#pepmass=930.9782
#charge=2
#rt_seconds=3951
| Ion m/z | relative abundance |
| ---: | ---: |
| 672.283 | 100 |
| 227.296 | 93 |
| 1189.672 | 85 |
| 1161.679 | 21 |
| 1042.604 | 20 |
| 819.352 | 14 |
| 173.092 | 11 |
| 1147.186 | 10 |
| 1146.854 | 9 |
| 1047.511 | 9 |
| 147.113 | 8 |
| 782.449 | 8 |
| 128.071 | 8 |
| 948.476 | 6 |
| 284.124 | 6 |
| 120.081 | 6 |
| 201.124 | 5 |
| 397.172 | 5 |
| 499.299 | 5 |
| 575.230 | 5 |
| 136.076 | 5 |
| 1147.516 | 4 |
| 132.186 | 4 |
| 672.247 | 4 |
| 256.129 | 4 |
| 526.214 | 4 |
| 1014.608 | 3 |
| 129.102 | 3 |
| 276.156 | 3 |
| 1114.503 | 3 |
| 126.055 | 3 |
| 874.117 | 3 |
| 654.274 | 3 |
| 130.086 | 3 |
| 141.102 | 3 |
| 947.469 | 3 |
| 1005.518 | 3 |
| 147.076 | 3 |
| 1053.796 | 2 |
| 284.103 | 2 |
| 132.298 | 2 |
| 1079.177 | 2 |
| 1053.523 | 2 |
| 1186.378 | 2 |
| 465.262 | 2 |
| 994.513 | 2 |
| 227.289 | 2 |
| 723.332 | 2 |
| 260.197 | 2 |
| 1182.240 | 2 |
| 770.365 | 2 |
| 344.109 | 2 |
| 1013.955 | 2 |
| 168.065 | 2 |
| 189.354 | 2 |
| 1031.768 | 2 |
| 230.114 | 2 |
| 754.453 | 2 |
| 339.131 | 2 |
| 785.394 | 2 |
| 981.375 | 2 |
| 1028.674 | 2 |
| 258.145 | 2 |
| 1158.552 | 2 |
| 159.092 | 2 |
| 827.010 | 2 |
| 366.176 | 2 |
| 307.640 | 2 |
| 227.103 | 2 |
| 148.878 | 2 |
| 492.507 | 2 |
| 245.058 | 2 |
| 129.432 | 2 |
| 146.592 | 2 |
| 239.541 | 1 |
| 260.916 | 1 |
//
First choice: RTVAAPSVFIFPPSDEQ - 90%
Chemical formula: C85H129N21O26 | Error: +0.0 ppm | Bonds covered: 7 of 16 | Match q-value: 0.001 | Precursor neutral mass: 1859.942 Da | Termini: one end was not made by the enzyme | Residues whose order the peaks leave open: R1-A5, P6-V8, P13-E16
Assignments: 672.28 y6; 1189.67 b11; 1161.68 a11; 1042.60 b10; 819.35 y7; 782.45 b8; 120.08 immonium F; 201.12 internal TV; 397.17 internal PPSD; 499.30 b5; 575.23 y5; 256.13 internal APS; 526.21 internal PPSDE; 1014.61 a10; 654.27 y6-H2O; 147.08 y1; 465.26 b9²⁺; 754.45 a8

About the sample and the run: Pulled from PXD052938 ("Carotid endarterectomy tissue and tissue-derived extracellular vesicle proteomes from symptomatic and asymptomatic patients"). Origin (species): Homo sapiens. Peptides were generated by digestion with trypsin. Tandem mass spectra were obtained on Orbitrap Exploris 480 by means of HCD fragmentation.